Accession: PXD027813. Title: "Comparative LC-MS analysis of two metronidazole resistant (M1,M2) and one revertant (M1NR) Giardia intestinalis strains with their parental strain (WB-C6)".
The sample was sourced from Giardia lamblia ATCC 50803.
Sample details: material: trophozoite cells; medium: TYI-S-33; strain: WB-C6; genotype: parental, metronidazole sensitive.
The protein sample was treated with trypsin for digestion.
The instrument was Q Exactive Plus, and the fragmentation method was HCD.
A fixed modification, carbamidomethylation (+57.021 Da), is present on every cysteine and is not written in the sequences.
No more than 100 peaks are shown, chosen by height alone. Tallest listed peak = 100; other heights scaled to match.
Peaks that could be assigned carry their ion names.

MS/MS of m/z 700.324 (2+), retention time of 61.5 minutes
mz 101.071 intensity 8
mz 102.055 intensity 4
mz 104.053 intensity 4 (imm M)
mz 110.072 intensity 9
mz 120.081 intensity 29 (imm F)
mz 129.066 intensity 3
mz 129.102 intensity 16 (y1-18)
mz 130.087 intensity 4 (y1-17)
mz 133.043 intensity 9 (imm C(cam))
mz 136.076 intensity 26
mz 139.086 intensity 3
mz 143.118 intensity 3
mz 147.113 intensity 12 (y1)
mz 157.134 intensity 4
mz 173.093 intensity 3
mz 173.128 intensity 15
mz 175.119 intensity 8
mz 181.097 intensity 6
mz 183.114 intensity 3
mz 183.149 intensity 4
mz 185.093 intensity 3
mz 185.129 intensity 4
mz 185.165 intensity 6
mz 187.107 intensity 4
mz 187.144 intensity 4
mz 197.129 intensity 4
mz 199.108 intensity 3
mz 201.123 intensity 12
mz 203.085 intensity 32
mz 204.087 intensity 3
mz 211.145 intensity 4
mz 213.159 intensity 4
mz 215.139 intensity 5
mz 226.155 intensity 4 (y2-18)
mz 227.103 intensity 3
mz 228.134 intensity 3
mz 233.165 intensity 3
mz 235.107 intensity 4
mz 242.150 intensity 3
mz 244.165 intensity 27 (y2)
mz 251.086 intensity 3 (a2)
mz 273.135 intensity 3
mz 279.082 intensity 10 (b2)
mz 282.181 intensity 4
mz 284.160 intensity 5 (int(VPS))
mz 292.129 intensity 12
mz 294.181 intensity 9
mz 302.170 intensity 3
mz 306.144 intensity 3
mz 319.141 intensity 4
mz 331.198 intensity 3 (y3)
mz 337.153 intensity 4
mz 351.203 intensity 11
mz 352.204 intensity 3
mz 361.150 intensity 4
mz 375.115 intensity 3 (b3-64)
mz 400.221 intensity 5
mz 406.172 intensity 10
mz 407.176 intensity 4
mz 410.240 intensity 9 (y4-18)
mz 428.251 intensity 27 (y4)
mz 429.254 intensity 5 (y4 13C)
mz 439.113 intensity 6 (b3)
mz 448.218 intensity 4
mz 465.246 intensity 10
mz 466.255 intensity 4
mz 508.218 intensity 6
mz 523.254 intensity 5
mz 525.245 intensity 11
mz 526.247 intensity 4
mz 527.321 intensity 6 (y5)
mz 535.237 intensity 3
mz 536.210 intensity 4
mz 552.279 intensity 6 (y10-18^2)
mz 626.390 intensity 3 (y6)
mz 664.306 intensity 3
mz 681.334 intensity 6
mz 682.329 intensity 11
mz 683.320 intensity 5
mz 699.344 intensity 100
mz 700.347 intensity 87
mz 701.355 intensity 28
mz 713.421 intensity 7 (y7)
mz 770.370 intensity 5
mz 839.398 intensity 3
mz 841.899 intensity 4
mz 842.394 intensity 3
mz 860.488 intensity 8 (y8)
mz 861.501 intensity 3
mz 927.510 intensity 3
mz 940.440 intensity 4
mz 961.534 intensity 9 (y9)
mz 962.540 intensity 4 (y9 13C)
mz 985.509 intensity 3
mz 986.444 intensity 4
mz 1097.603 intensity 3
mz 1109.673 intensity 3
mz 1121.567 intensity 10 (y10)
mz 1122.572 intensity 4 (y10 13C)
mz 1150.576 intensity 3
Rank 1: M[+15.9949]MCTFSVVPSPK (0.70) or MM[+15.9949]CTFSVVPSPK (0.25)